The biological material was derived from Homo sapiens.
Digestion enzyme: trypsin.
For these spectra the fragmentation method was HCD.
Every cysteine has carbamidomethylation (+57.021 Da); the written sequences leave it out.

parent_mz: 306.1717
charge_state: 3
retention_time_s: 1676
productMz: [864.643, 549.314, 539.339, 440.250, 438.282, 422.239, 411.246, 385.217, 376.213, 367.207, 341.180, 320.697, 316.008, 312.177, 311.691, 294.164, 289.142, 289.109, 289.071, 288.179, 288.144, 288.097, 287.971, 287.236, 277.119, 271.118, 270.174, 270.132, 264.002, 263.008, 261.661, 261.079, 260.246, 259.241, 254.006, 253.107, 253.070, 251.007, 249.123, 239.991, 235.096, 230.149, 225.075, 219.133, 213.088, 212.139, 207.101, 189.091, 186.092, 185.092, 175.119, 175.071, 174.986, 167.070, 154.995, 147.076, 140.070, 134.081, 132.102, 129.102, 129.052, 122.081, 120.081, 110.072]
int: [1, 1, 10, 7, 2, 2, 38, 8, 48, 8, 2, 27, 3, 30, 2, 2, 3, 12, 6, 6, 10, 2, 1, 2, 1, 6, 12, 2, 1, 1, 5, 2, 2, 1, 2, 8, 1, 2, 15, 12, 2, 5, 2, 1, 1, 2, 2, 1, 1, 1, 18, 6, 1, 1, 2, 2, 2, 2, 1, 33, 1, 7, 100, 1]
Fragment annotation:
| m/z | ion |
|---|---|
| 175.119 | y1 |
| 312.177 | y2 |
| 411.246 | y3 |
| 539.339 | y4 |
| 270.174 | y4++ |
| 320.697 | y5++ |
| 385.217 | y6++ |
| 277.119 | b2 |
| 261.661 | y4-NH3++ |
| 311.691 | y5-H2O++ |
| 376.213 | y6-H2O++ |
| 294.164 | b5-H2O++ |
| 249.123 | a2 |
| 212.139 | int(TK-H2O) |
| 230.149 | int(TK) |
| 110.072 | immonium H |
| 120.081 | immonium F |
Sequence: FETKVHR [99%]
Mods: none | Theoretical neutral mass: 915.4926 Da | Error: +0.7 ppm | Share of listed intensity explained: 64% | Backbone bonds with an ion: 6 of 6 | Protein match: Synaptotagmin-1 (SYT1, P21579) | Stretches of unproven order: none